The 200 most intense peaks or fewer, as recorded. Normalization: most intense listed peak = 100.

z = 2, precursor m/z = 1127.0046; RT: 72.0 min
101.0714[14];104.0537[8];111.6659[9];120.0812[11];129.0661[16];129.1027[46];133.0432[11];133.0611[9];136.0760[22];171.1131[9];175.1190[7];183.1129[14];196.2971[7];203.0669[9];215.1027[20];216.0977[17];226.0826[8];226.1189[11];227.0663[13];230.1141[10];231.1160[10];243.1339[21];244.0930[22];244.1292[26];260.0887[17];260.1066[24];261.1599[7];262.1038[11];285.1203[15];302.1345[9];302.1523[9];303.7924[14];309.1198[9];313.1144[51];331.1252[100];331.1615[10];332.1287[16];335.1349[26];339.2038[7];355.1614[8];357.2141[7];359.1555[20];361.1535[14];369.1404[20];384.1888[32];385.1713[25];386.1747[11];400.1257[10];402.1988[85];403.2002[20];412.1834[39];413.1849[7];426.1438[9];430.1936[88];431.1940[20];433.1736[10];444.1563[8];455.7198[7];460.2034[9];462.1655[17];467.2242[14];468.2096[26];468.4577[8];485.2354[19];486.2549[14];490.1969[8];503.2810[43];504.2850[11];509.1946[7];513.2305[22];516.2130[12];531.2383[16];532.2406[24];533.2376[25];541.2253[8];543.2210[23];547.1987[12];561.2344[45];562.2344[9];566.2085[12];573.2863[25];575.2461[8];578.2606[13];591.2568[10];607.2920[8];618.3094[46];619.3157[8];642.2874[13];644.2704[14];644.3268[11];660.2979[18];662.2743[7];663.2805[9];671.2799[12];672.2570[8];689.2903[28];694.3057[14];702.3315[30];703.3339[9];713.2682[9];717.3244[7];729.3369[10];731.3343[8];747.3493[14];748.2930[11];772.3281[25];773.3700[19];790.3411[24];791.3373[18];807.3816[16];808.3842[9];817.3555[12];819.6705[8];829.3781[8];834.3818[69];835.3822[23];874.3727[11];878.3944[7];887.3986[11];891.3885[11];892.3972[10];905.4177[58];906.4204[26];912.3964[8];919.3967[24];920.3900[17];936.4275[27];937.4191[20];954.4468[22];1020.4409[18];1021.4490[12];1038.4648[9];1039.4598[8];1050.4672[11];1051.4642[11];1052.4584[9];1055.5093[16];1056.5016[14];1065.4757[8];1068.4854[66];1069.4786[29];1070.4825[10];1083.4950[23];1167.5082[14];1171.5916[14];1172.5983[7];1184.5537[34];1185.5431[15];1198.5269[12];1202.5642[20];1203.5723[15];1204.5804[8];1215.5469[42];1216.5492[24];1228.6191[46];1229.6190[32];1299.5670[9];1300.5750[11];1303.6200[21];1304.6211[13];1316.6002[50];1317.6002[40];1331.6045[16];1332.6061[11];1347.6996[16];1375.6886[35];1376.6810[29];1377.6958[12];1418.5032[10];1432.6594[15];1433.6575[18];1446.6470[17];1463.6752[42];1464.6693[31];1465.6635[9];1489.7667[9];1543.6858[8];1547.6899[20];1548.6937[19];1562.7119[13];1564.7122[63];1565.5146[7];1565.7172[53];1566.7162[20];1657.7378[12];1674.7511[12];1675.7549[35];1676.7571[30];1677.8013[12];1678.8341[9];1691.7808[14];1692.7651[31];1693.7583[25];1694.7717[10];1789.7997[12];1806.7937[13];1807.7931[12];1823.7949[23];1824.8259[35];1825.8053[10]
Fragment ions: 133.0611 y1 +N; 262.1038 y2 +E; 503.2810 y4 +KL; 618.3094 y5 +D; 747.3493 y6 +E; 834.3818 y7 +S; 905.4177 y8 +A; 1068.4854 y9 +Y; 1215.5469 y10 +F; 1316.6002 y11 +T; 1463.6752 y12 +F; 1564.7122 y13 +T; 1692.7651 y14 +Q; 129.0661 b2 +AG; 561.2344 b6; 689.2903 b7 +Q; 790.3411 b8 +T; 937.4191 b9 +F; 1038.4648 b10 +T; 244.0930 y2-H2O; 486.2549 y4-NH3; 729.3369 y6-H2O; 817.3555 y7-NH3; 887.3986 y8-H2O; 1050.4672 y9-H2O; 1198.5269 y10-NH3; 1299.5670 y11-NH3; 1446.6470 y12-NH3; 1547.6899 y13-NH3; 1674.7511 y14-H2O; 1675.7549 y14-NH3; 543.2210 b6-H2O; 671.2799 b7-H2O; 672.2570 b7-NH3; 772.3281 b8-H2O; 919.3967 b9-H2O; 1020.4409 b10-H2O; 1167.5082 b11-H2O; 101.0714 a2; 533.2376 a6; 357.2141 internal DKL; 412.1834 internal TFY; 433.1736 internal ADVM[Oxidation]; 460.2034 internal SEDK; 490.1969 internal DVM[Oxidation]Q; 104.0537 imm(M); 120.0812 imm(F); 136.0760 imm(Y); 413.1849 internal TFY iso1; 504.2850 y4 iso1; 562.2344 b6 iso1; 619.3157 y5 iso1; 791.3373 b8 iso1; 835.3822 y7 iso1; 906.4204 y8 iso1; 1021.4490 b10-H2O iso1; 1039.4598 b10 iso1; 1051.4642 y9-H2O iso1; 1052.4584 y9-H2O iso2; 1216.5492 y10 iso1; 1300.5750 y11-NH3 iso1; 1317.6002 y11 iso1; 1464.6693 y12 iso1; 1465.6635 y12 iso2; 1548.6937 y13-NH3 iso1; 1565.7172 y13 iso1; 1566.7162 y13 iso2; 1676.7571 y14-NH3 iso1; 1693.7583 y14 iso1; 1694.7717 y14 iso2
Candidate peptides: {"AGADVM[Oxidation]QTFTFYASEDKLEN": "90%", "AGADM[Oxidation]VQTFTFYASEDKLEN": "5%"}
Molecular formula: C98H145N23O36S; Precursor error: +0.1 ppm; Share of listed intensity explained: 41%; Backbone bonds with an ion: 14 of 19; From protein: Betaine--homocysteine S-methyltransferase 1-like (LOC116294619, A0A6P8HSE7)

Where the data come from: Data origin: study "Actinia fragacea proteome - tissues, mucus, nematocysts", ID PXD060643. The sample under study is from Actinia fragacea. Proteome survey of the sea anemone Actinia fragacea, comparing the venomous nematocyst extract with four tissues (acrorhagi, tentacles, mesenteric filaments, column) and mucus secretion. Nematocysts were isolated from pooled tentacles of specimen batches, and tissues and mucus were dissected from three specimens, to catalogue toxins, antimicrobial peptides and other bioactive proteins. Sample conditions: extract: SDT buffer protein extract, trypsin digest. Proteins were cut into peptides with trypsin. The instrument in this experiment was Q Exactive HF; ions were fragmented by HCD.